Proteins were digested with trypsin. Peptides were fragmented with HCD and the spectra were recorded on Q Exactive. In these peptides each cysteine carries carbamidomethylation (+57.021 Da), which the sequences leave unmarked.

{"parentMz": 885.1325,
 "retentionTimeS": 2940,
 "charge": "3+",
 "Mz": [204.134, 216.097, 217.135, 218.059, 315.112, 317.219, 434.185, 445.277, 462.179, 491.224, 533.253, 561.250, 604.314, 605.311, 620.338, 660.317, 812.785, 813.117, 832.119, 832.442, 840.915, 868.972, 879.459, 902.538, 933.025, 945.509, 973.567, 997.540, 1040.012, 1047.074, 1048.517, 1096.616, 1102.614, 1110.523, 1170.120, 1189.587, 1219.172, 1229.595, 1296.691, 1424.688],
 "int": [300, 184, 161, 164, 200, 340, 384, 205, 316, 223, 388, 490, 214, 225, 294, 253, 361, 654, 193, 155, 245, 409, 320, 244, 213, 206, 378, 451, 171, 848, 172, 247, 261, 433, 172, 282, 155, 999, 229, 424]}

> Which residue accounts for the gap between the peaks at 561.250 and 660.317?
It works out to 99.067, which fits valine (V) (residue mass 99.068).

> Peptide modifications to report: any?
No modification to report.

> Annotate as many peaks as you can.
{"204.13": "y2 +GK", "317.22": "y3 +L", "445.28": "y4 +Q", "902.54": "y9", "973.57": "y10 +A", "1102.61": "y11 +E", "620.34": "y12++ +H", "1296.69": "y13 +G", "868.97": "y17++", "933.03": "y18++ +K", "997.54": "y19++ +E", "1047.07": "y20++ +V", "1096.62": "y21++ +V", "812.79": "y23+++ +PF", "218.06": "b2 +CG", "315.11": "b3 +P", "462.18": "b4 +F", "561.25": "b5 +V", "660.32": "b6 +V", "840.92": "b15++", "1048.52": "b20++", "1040.01": "b20-NH3++", "434.19": "a4", "533.25": "a5", "879.46": "precursor-NH3+++", "216.10": "ASG internal", "813.12": "y23+++ M+1"}

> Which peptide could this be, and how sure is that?
CGPFVVEKPMVIGHEASGTVIQLGK (confidence 0.99)